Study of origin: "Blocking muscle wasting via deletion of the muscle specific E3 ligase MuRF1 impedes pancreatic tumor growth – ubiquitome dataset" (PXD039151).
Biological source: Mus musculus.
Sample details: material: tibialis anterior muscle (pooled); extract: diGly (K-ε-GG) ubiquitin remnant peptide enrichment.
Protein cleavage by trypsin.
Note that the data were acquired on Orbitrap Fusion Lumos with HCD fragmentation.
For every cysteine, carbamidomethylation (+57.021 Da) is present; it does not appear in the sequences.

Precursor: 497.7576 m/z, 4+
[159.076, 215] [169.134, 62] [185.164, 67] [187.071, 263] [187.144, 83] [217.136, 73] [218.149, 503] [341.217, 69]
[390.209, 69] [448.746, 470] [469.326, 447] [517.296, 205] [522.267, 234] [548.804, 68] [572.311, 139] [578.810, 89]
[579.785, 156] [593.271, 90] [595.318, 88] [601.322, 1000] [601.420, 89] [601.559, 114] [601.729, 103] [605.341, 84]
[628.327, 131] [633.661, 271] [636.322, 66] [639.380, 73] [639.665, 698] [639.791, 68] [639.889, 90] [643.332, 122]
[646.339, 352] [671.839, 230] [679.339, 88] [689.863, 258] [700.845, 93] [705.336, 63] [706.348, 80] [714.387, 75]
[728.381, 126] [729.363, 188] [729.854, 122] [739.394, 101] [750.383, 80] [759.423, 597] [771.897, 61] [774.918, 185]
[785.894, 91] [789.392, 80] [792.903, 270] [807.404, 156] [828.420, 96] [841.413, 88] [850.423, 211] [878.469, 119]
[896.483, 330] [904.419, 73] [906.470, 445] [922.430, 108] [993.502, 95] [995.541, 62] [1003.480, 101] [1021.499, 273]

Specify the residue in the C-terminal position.
K = lysine.

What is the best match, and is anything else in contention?
1. ADSGRYELTVHLEGLEAK - 0.99

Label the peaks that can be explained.
218.149 y2 +AK | 517.296 y5 +GLE | 646.339 y6 +E | 759.423 y7 +L | 896.483 y8 +H | 448.746 y8++ | 995.541 y9 +V | 548.804 y10++ +T | 605.341 y11++ +L | 572.311 y15+++ | 601.322 y16+++ +S | 639.665 y17+++ +D | 187.071 b2 +AD | 671.839 b12++ | 628.327 y6-H2O | 878.469 y8-H2O | 159.076 a2

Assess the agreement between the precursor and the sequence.
The calculated m/z is 497.7575, so the error is +0.1 ppm.

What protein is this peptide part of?
Myosin-binding protein H (Mybph, P70402), residues 245 to 262.

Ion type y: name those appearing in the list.
y2, y5, y6, y7, y8, y9, y10, y11, y15, y16 and y17.

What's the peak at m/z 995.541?
The peak at m/z 995.541 comes from y9, that is, the last 9 residues (VHLEGLEAK), charge 1+.